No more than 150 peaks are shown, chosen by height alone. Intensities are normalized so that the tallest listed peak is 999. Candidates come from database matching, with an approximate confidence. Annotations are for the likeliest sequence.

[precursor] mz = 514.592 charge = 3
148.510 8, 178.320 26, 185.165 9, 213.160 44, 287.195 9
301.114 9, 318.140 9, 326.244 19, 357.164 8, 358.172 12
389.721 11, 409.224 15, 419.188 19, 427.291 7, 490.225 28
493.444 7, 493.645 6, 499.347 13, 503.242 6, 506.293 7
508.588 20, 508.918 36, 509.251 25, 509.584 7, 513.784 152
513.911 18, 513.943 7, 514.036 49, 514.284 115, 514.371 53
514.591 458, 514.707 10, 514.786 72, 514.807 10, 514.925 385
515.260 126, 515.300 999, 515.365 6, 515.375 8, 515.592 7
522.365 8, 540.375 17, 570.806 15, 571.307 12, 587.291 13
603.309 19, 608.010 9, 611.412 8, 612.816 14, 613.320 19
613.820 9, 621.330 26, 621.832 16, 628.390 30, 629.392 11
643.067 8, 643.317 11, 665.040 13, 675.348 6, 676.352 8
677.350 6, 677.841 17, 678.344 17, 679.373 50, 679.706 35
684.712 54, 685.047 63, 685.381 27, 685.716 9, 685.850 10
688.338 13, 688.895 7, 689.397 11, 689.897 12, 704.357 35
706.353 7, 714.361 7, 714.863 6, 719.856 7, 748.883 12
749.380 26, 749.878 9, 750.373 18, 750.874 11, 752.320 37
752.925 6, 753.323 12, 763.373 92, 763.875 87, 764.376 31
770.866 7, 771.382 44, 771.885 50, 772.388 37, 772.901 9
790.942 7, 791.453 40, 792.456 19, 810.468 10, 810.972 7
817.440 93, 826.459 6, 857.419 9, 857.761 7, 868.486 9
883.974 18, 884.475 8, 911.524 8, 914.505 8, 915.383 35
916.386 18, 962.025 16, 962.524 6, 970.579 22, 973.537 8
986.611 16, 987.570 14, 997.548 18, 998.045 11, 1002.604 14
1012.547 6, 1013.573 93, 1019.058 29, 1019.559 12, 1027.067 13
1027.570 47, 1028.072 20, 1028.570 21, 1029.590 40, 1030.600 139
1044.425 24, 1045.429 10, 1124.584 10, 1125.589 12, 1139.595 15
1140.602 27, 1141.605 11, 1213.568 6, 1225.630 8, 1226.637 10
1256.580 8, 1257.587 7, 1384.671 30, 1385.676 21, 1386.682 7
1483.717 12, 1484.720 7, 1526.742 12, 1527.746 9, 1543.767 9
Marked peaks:
z2 287.195
b3 301.114
c3 318.140
c4 419.188
z4 499.347
parent-18^3+ 508.588
parent-17^3+ 508.918
parent-17^3+ 13C 509.251
parent-17^3+ 13C2 509.584
parent^3+ 514.591
y4 515.365
y9^2+ 570.806
y9^2+ 13C 571.307
y10-17^2+ 612.816
z10^2+ 613.320
z10^2+ 13C 613.820
y10^2+ 621.330
y10^2+ 13C 621.832
z5 628.390
z5 13C 629.392
z11^2+ 677.841
z11^2+ 13C 678.344
y11^2+ 685.850
z12^2+ 706.353
y12^2+ 714.361
y12^2+ 13C 714.863
parent^2+ 771.382
parent^2+ 13C 771.885
parent^2+ 13C2 772.388
z6 791.453
z6+1 792.456
c8 915.383
c8 13C 916.386
c9 1044.425
c9 13C 1045.429
z9 1124.584
z9+1 1125.589
y9 1140.602
y9 13C 1141.605
z10 1225.630
z10+1 1226.637
c11 1256.580
c11 13C 1257.587
c12 1384.671
c12 13C 1385.676
c12 13C2 1386.682
Assignment: NGETGFEYELVKR
How sure: confident, 99%
Theoretical neutral mass: 1540.7522 Da; Share of listed intensity explained: 25%; Backbone bonds with an ion: 9 of 12; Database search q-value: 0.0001; Neutral mass: 1540.754 Da

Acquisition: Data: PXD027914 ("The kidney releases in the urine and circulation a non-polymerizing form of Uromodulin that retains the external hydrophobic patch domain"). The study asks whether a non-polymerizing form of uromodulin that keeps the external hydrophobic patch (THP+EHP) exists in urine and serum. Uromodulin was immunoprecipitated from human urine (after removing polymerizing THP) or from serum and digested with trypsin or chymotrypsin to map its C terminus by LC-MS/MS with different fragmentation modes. The sample was digested using trypsin. Fragmentation mode: EThcD.